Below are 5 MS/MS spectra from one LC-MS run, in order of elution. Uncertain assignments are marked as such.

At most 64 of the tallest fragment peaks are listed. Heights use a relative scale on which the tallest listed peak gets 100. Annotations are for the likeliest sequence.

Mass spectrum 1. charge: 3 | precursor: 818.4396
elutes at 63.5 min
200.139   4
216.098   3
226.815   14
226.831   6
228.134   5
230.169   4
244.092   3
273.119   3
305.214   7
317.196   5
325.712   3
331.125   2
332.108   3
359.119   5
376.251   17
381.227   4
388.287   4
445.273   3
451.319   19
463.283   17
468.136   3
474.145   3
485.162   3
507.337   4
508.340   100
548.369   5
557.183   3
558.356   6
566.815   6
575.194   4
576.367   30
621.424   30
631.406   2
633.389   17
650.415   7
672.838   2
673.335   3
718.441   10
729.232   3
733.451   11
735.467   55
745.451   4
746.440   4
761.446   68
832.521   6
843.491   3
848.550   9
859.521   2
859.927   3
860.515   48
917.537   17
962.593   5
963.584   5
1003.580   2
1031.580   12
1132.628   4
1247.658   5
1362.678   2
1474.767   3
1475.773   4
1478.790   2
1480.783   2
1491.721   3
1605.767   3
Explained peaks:
int QV-CO 200.139
int NT 216.098
int QV 228.134
int EN 244.092
int GNT 273.119
whole tag 305.214
int NTD 331.125
int TDN(+0.98) 332.108
int N(+0.98)EN 359.119
b1 376.251
b2-H2O 445.273
y1 451.319
b2 463.283
int DN(+0.98)EN 474.145
y2 508.340
a3 548.369
b3-H2O 558.356
b3 576.367
y3 621.424
b4 633.389
y4-NH3 718.441
a5 733.451
y4 735.467
b5 761.446
a6 832.521
b6-NH3 843.491
y5 848.550
b6 860.515
b7 917.537
y6 962.593
a8 1003.580
b8 1031.580
b9 1132.628
b10 1247.658
b11 1362.678
b12 1491.721
b13 1605.767
Putative peptide: (+304.21)-ASIGQVGNTDN(+0.98)ENINLGK(+304.21)
Certainty: almost certain, 98%

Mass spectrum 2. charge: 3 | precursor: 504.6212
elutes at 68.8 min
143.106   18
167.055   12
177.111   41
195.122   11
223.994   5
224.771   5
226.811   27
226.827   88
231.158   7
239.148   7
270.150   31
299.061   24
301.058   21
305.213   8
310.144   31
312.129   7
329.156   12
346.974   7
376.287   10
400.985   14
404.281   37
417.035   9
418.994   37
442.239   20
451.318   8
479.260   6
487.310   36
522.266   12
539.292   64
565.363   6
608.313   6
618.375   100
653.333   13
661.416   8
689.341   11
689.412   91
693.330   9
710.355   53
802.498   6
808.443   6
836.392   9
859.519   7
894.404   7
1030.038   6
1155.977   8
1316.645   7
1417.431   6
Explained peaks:
y5 2+ 270.150
whole tag 305.213
y3-NH3 312.129
y3 329.156
a1 376.287
b1 404.281
y4 442.239
y5-NH3 522.266
y5 539.292
b3 618.375
y6 653.333
a4 661.416
b4 689.412
y7-NH3 693.330
y7 710.355
b5 802.498
b6 859.519
Putative peptide: (+304.21)-VVDALGNPID(-18.01)GR
Certainty: highly likely, 85%
Other possibilities: something else (less likely, 15%)

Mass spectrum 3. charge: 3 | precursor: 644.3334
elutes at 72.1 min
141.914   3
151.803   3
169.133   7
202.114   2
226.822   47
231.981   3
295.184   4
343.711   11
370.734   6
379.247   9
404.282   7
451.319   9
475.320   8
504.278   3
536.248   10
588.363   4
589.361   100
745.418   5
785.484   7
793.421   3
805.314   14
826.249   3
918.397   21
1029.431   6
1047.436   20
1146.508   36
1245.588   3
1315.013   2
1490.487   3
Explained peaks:
b1 404.282
b2 475.320
y4 536.248
b3 589.361
b5 785.484
y7 805.314
y8 918.397
y9-H2O 1029.431
y9 1047.436
y10 1146.508
Putative peptide: (+304.21)-VANPVVELD(-18.01)GDEMTR
Certainty: about even, 45%
Other possibilities: (+304.21)-VANPVVELDGD(-18.01)EMTR (about even, 45%); something else (less likely, 10%)
Same sequence; the site is what is uncertain.

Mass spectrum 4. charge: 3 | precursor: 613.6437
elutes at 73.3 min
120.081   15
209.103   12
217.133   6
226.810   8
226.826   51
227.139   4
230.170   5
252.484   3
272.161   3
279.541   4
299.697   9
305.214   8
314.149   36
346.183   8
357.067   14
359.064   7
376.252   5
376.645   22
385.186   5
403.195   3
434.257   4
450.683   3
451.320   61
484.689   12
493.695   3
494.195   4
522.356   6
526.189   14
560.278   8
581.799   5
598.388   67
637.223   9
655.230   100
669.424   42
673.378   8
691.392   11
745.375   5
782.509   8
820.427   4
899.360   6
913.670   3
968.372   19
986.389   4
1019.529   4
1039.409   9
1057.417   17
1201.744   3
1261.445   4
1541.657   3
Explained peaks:
immonium F 120.081
b2 209.103
int SAL 272.161
y2 2+ 299.697
whole tag 305.214
b7 2+ 376.645
int PFSA 403.195
y1 451.320
b9-H2O 2+ 484.689
b9 2+ 493.695
b9 2+ 13C 494.195
b5 526.189
y2 598.388
b6-H2O 637.223
b6 655.230
y3 669.424
y4 782.509
b8 899.360
b9-H2O 968.372
b9 986.389
b10-H2O 1039.409
b10 1057.417
Putative peptide: HASDDEPFSALAFK(+304.21)
Certainty: almost certain, 99%

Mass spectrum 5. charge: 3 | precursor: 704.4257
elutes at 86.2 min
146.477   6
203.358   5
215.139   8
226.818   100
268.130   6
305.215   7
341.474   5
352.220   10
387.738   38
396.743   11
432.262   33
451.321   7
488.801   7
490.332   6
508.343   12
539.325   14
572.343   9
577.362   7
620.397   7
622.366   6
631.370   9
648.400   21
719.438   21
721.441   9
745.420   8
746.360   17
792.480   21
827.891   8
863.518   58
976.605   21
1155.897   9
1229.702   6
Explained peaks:
whole tag 305.215
y1 451.321
y2-H2O 490.332
y2 508.343
y3 577.362
b3 620.397
y4-NH3 631.370
y4 648.400
y5 719.438
b4 721.441
b5 792.480
b6 863.518
b7 976.605
Putative peptide: (+304.21)-TTLTAAITTTLAAS(-18.01)GK(+304.21)
Certainty: highly likely, 90%

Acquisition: The peptides come from proteins digested with trypsin. The peptides were measured on Orbitrap Fusion Lumos.